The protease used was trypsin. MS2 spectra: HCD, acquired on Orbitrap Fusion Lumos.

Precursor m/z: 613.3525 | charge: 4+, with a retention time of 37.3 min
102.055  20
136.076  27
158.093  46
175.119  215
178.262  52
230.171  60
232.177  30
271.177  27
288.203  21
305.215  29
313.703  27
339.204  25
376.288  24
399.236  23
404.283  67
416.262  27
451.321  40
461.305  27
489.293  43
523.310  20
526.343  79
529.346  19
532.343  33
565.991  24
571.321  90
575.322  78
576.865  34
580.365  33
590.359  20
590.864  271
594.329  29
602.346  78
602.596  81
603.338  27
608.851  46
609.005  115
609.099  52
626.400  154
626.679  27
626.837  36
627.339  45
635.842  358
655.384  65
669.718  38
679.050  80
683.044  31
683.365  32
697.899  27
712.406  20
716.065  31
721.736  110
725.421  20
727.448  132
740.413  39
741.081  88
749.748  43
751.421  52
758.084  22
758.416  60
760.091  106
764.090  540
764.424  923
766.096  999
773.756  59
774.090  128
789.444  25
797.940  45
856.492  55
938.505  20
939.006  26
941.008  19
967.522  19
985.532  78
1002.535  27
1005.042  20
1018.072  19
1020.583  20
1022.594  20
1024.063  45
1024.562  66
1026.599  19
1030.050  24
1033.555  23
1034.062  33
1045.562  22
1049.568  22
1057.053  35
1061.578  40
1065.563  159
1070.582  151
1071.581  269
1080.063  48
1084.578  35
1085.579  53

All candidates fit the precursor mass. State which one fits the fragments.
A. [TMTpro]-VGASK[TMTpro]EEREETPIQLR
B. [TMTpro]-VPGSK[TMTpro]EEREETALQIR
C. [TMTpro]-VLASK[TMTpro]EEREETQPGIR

Option A. Match counts for b and y ions: 25 for A, 10 for B and 9 for C.

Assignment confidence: 0.99
Fragment matches:
- 102.055: imm. E
- 158.093: y1-NH3
- 175.119: y1
- 271.177: y2-NH3
- 288.203: y2
- 305.215: tag ion
- 313.703: y5(2+)
- 339.204: internal-PIQ
- 376.288: a1
- 399.236: y3-NH3
- 404.283: b1
- 416.262: y3
- 461.305: b2
- 489.293: b8(3+)
- 526.343: b5(2+)
- 529.346: y4
- 532.343: b3
- 571.321: y9(2+)
- 575.322: b10(3+)
- 590.864: b6(2+)
- 608.851: prec-H2O(4+)
- 609.005: b11(3+)
- 609.099: prec-NH3(4+)
- 626.400: y5
- 626.837: y10-H2O(2+)
- 627.339: y10-H2O(2+)+i
- 635.842: y10(2+)
- 655.384: b7(2+)
- 679.050: b13(3+)
- 683.044: y15(3+)
- 721.736: b14(3+)
- 727.448: y6
- 789.444: b9-NH3(2+)
- 856.492: y7
- 967.522: y8-H2O
- 985.532: y8
- 1018.072: b13(2+)
- 1024.063: y15(2+)
- 1024.562: y15(2+)+i